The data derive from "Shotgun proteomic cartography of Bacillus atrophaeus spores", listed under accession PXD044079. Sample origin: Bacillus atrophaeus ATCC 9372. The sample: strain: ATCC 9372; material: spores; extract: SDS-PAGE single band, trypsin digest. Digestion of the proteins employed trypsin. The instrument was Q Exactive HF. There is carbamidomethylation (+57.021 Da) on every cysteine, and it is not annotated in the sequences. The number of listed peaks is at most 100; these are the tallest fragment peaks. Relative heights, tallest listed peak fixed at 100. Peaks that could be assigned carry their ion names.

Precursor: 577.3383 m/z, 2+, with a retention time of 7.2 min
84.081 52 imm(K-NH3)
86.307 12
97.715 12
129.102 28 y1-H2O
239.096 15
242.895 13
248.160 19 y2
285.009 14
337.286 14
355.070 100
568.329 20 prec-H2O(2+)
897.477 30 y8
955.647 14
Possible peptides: {"KKGNVEIHTK": "uncertain, 60%"}
Neutral mass: 1152.662 Da